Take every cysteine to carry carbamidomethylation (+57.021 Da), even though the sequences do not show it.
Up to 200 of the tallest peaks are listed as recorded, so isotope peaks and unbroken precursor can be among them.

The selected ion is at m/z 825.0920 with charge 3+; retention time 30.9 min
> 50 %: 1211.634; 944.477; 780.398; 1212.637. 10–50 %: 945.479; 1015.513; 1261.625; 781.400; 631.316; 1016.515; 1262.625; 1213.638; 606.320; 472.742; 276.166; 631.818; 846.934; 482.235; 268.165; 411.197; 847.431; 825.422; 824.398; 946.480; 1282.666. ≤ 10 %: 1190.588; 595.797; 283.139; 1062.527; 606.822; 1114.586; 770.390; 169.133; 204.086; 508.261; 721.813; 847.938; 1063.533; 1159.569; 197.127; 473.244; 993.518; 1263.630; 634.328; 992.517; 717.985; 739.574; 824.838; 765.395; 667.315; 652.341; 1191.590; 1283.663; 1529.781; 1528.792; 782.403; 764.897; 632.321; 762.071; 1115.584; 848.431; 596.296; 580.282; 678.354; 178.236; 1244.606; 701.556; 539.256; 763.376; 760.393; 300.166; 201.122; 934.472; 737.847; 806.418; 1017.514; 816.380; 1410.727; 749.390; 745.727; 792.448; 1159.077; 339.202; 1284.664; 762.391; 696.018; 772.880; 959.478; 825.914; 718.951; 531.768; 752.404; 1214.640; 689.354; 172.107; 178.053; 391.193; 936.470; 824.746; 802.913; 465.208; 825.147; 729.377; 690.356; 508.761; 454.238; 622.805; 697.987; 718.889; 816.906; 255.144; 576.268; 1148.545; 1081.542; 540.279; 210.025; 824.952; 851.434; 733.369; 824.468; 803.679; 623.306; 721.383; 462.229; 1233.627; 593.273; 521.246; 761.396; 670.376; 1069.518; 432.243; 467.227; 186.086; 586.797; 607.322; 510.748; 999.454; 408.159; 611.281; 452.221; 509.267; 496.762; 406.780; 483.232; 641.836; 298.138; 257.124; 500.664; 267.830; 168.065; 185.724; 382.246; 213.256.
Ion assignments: y2 +TR = 276.166, y3 +D = 391.193, y4 +A = 462.229, y5 +N = 576.268, y6 +I = 689.354, y7 +A = 760.393, y9 +PS = 944.477, y9++ = 472.742, y10 +A = 1015.513, y10++ = 508.261, y11 +V = 1114.586, y12 +P = 1211.634, y12++ = 606.320, y13 +A = 1282.666, y13++ = 641.836, y14 +Q = 1410.727, y17++ +PGQ = 846.934, b2 +IS = 201.122, b4 +HN = 452.221, b5 +S = 539.256, b6 +L = 652.341, b7 +Q = 780.398, b9 +PG = 934.472, b10 +Q = 1062.527, b10++ = 531.768, b11 +Q = 1190.588, b11++ = 595.797, b12 +A = 1261.625, b12++ = 631.316, b14++ +PV = 729.377, b15 +A = 1528.792, b15++ = 764.897, b5-H2O = 521.246, b6-H2O = 634.328, b7-H2O = 762.391, b7-NH3 = 763.376, b11-H2O++ = 586.797, b12-NH3 = 1244.606, b12-NH3++ = 622.805, a7 = 752.404, a12 = 1233.627, internal PV-CO = 169.133, internal GQ = 186.086, internal PV = 197.127, internal QQ = 257.124, internal APV = 268.165, internal QPG = 283.139, internal LQP = 339.202, internal QPGQ = 411.197, internal PGQQA = 482.235, y9++ isotope = 473.244, y10++ isotope = 508.761, y10++ 2nd isotope = 509.267, b11++ isotope = 596.296, y12++ isotope = 606.822, y12++ 2nd isotope = 607.322, b12-NH3++ isotope = 623.306, b12++ isotope = 631.818, b12++ 2nd isotope = 632.321, y6 isotope = 690.356, y7 isotope = 761.396, b15++ isotope = 765.395, b7 isotope = 781.400, b7 2nd isotope = 782.403, y17++ isotope = 847.431, y17++ 2nd isotope = 847.938, y9 isotope = 945.479, y9 2nd isotope = 946.480, y10 isotope = 1016.515, y10 2nd isotope = 1017.514, b10 isotope = 1063.533, y11 isotope = 1115.584, b11 isotope = 1191.590, y12 isotope = 1212.637, y12 2nd isotope = 1213.638, y12 3rd isotope = 1214.640, b12 isotope = 1262.625, b12 2nd isotope = 1263.630, y13 isotope = 1283.663, y13 2nd isotope = 1284.664
Top candidate: ISHNSLQPGQQAPVAPSAINADTR picked at isotope +1 - 99%
Chemical formula: C104H170N34O36; Bonds covered: 18 of 23; Order not shown by the fragments: I1-S2, H3-N4, P8-G9, P16-S17, T23-R24

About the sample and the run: The peptides result from digestion with trypsin. How were the spectra acquired? On Orbitrap Fusion Lumos, using HCD.